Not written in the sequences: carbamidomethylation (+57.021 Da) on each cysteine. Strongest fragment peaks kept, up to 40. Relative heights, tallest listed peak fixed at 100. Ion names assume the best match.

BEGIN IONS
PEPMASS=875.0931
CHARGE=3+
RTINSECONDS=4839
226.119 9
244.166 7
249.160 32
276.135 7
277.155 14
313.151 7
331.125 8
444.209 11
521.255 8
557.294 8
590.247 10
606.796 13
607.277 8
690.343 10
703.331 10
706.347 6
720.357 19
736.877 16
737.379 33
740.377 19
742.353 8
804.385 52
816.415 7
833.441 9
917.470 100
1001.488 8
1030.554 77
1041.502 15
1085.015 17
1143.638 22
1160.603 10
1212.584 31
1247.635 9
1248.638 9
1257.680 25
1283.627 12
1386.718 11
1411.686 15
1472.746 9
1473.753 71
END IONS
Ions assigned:
m/z 244.166: y2 +PK
m/z 740.377: y7
m/z 1001.488: y10 +GGF
m/z 1212.584: y12 +PN
m/z 606.796: y12(2+)
m/z 742.353: b6
m/z 1041.502: b9 +LGE
m/z 521.255: b9(2+)
m/z 1283.627: b11 +LE
m/z 1411.686: b12 +Q
m/z 706.347: b12(2+)
Proposed peptide: PREPFDLGELEQPNGGFPCAPAPK
Confidence: 0.90
Modified residues: only the fixed ones; Elemental formula: C117H175N31O36S; Calculated mass: 2622.2537 Da; Mass error: +1.4 ppm; Intensity explained: 18%; Backbone bonds with an ion: 7 of 23; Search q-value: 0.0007; Observed mass: 2622.257 Da; Residues whose order the peaks leave open: P1-D6, L7-E9, L10-E11, P13-N14, G15-F17, P18-A22, P23-K24

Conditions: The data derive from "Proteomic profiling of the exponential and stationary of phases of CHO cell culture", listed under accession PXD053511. Derived from Cricetulus griseus. Recorded for this sample: strain: CHO-K1GS (non-antibody producing); material: cell pellet; medium: CD FortiCHO with 4 mM L-glutamine; treatment: cycloheximide before harvest; dose: 100 µg/ml for 5 min; time: 96 h (exponential phase). Digest: trypsin. Data were collected with HCD fragmentation on Orbitrap Eclipse.